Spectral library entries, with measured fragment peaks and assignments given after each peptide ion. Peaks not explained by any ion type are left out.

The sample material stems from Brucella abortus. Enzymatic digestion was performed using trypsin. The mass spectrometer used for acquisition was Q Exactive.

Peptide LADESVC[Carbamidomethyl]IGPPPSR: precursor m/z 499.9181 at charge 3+
133.04	43	imm. C(cam)
157.13	13	a2
175.12	25	y1
228.63	6	y4^2+
245.08	10	int(DE)
277.16	21	y5^2+
300.16	22	b3
316.12	5	int(ADE)
359.21	22	y3
439.23	14	y4-NH3
456.26	81	y4
516.23	7	b5
553.31	100	y5
597.29	5	b6-H2O
610.33	100	y6
723.42	25	y7
883.44	15	y8
Match confidence: 0.99

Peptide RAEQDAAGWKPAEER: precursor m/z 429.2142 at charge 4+
159.09	26	imm. W
175.12	14	y1
228.15	13	b2
304.16	15	y2
357.19	22	b3
365.20	5	y6^2+
485.25	11	b4
486.75	7	y8^2+
522.27	12	y9^2+
583.25	9	b5-NH3
600.28	56	b5
601.29	100	y5
671.31	8	b6
729.39	10	y6
Match confidence: 0.99

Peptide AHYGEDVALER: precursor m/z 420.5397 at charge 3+
157.13	12	int(AL-CO)
175.12	43	y1
181.11	7	a2
185.13	7	int(AL)
209.10	54	b2
287.13	7	y2-NH3
304.16	30	y2
372.17	20	b3
417.25	60	y3
429.19	6	b4
465.16	12	int(YGED)
488.28	100	y4
558.23	10	b5
587.35	7	y5
673.26	59	b6
772.33	12	b7
Match confidence: 0.99

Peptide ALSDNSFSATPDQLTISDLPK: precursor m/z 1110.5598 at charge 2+
157.13	6	a2
244.17	40	y2
317.11	9	int(SDN)
357.25	7	y3
472.27	5	y4
559.31	33	y5
773.44	7	y7
886.51	10	y8
1014.58	10	y9
1226.67	100	y11
1327.72	41	y12
1398.75	10	y13
1485.78	32	y14
1632.84	22	y15
1719.87	6	y16
Match confidence: 0.99